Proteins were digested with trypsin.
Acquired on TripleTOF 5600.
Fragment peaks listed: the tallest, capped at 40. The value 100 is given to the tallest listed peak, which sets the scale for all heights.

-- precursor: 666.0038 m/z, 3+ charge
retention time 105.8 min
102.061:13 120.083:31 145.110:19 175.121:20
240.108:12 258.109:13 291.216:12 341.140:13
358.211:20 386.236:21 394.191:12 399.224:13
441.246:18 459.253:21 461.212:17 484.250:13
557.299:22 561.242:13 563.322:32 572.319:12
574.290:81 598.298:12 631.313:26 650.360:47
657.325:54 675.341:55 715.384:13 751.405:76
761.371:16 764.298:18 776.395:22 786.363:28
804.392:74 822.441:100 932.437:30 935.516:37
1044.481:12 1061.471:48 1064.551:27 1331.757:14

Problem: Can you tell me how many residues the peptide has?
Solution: 16 residues.

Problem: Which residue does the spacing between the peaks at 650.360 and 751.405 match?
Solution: Delta = 101.045; match: threonine (T) (residue mass 101.048).

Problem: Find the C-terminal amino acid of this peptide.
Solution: Arginine, R.

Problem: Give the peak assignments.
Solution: {"822.441": "y7+", "574.290": "b4+", "751.405": "y6+", "804.392": "b6+", "675.341": "b5+", "657.325": "b5-H2O+", "1061.471": "b8+", "650.360": "y5+", "935.516": "y8+", "563.322": "y4+", "120.083": "imm. F", "932.437": "b7+", "786.363": "b6-H2O+", "1064.551": "y9+", "459.253": "y8-H2O++", "175.121": "y1+", "145.110": "cleaved tag", "441.246": "b3-H2O+", "258.109": "internal-EQ"}

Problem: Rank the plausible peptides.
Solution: [+144.1021]-VNTDTEQELATSFQIR
Certainty: near certain

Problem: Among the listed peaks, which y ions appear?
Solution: y1, y4, y5, y6, y7, y8 and y9.

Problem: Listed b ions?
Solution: b4, b5, b6, b7 and b8.

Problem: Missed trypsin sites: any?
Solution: It has none.

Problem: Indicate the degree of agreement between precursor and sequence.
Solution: -6.8 ppm, based on a calculated m/z of 666.0083.